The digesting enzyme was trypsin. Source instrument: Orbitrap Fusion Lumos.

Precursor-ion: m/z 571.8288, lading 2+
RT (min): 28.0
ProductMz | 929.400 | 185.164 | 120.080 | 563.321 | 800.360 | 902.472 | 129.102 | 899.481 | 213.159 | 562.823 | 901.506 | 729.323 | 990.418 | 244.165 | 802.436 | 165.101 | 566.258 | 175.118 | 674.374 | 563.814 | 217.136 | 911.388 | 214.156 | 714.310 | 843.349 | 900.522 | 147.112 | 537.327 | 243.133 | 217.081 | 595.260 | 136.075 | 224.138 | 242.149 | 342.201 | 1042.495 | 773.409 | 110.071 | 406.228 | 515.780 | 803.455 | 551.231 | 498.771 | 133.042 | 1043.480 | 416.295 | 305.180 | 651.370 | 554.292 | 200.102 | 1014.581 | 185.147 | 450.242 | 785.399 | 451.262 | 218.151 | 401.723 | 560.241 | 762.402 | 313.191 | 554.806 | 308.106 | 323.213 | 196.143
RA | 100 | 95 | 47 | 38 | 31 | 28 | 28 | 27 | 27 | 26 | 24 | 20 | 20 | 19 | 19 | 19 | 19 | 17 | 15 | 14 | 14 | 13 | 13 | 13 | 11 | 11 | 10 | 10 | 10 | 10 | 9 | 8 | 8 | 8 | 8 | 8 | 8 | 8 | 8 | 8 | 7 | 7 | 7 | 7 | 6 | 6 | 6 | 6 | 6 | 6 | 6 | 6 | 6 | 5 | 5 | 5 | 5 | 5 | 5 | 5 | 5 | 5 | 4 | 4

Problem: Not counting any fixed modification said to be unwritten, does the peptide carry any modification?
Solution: No reportable modification.

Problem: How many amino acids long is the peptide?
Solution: 9 amino acid residues.

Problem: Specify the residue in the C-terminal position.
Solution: Lysine, i.e. K.

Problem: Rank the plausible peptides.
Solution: QLVQEELRK
Certainty: 0.99
Alternatives: none found

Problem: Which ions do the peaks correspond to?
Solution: 147.112 (y1+); 416.295 (y3+); 674.374 (y5+); 802.436 (y6+); 401.723 (y6++); 901.506 (y7+); 451.262 (y7++); 1014.581 (y8+); 242.149 (b2+); 498.771 (b8++); 129.102 (y1-H2O+); 785.399 (y6-NH3+); 224.138 (b2-H2O+); 323.213 (b3-H2O+); 214.156 (a2+); 562.823 (p-H2O++); 563.321 (p-NH3++)
Probable co-eluting peptide: VIEAYC[Carbamidomethyl]TSAK, 2+, precursor 571.28. Ions: 213.159 (b2+); 305.180 (y3+); 342.201 (b3+); 406.228 (y4+); 566.258 (y5+); 729.323 (y6+); 800.360 (y7+); 929.400 (y8+)